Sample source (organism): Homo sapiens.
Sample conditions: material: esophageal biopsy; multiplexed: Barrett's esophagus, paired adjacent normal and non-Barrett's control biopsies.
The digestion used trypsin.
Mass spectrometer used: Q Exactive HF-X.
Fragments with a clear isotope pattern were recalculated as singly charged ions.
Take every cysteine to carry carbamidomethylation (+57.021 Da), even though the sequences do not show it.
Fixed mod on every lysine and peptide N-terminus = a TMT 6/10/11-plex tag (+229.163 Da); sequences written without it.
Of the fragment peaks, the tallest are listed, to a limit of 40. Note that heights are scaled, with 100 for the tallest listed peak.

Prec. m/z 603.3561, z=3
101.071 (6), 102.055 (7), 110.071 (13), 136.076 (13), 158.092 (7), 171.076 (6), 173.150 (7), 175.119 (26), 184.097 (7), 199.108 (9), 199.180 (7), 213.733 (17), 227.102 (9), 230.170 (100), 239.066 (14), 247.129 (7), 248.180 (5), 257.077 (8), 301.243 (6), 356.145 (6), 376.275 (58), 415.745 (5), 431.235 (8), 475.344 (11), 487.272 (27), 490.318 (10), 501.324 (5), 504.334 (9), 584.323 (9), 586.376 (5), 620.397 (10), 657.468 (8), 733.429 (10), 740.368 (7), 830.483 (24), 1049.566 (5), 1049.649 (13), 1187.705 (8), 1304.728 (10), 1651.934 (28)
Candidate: VLKETCDQK (90%)
Calculated monoisotopic mass: 1807.0482 Da
Precursor mass error: -1.0 ppm
Share of listed intensity explained: 36%
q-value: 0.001
Order not shown by the fragments: V1-D7
Peak identities: y_1 = 376.275 | y_2 = 504.334 | b_7 = 1304.728 | a_1 = 301.243 | imm(Q) = 101.071 | imm(E) = 102.055 | tag ion = 230.170